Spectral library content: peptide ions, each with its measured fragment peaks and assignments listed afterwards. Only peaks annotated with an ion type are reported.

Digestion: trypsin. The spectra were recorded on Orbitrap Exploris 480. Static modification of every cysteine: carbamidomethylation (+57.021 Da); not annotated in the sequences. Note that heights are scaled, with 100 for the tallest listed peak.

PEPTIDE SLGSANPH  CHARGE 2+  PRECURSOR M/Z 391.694
110.071 ... 22 = imm. H
145.061 ... 1 = int(GS)
156.077 ... 13 = y1
173.128 ... 100 = a2
201.123 ... 12 = b2
235.119 ... 19 = y2-H2O
253.130 ... 45 = y2
258.145 ... 3 = b3
330.141 ... 3 = int(GSAN)
367.172 ... 3 = y3
438.209 ... 5 = y4
508.216 ... 2 = y5-NH3
525.242 ... 5 = y5
564.253 ... 6 = y6-H2O
565.236 ... 14 = y6-NH3
582.263 ... 43 = y6
Posterior probability: 99%

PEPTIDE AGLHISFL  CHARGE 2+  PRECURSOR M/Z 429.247
110.071 ... 44 = imm. H
120.081 ... 100 = imm. F
132.102 ... 86 = y1
242.150 ... 5 = b3
279.170 ... 11 = y2
308.172 ... 10 = int(GLH)
320.171 ... 7 = int(HIS-H2O)
338.183 ... 5 = int(HIS)
351.214 ... 23 = a4
364.234 ... 5 = int(LHI)
379.209 ... 57 = b4
464.298 ... 27 = a5
492.293 ... 37 = b5
551.331 ... 7 = a6
561.314 ... 50 = b6-H2O
579.325 ... 62 = b6
698.398 ... 34 = a7
708.382 ... 26 = b7-H2O
726.392 ... 19 = b7
Posterior probability: 98%